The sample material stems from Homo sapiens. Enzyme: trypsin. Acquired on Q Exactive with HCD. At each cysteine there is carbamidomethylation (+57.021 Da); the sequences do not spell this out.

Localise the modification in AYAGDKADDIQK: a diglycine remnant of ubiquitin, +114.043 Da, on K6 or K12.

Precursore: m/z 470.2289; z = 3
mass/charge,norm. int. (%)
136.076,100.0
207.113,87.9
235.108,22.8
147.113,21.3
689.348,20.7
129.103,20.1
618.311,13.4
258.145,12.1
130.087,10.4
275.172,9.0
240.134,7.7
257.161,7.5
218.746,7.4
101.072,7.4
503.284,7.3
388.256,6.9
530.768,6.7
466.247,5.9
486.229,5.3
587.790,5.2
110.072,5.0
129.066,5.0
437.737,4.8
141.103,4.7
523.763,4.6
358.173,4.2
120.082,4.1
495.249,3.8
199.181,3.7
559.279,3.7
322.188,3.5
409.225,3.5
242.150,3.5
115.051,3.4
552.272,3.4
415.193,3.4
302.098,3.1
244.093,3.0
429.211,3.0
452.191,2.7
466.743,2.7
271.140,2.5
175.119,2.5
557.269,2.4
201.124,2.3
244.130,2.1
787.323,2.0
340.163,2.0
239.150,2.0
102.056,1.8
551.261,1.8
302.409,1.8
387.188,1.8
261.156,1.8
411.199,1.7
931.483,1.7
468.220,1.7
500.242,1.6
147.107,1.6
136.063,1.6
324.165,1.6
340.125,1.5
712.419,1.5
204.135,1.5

On the basis of y1+ at 147.113, y5+ at 618.311 and y6+ at 689.348, the site that fits is K6, not K12. The site is K6: AYAGDK(gg)ADDIQK.

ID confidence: 99%
Peak identities:
136.076 Imm-Y
207.113 a2+
235.108 b2+
147.113 y1+
689.348 y6+
129.103 y1-H2O+
618.311 y5+
258.145 y2-NH3+
130.087 y1-NH3+
275.172 y2+
257.161 y2-H2O+
101.072 Imm-Q
503.284 y4+
388.256 y3+
466.247 y7++
486.229 int(AGDK(gg))
587.790 y10++
129.066 int(AG)
523.763 y8++
358.173 int(DK(gg))
242.150 int(IQ)
552.272 y9++
415.193 int(GDK(gg))
302.098 int(ADD)
244.093 int(AGD)
429.211 int(DK(gg)A)
931.483 y7+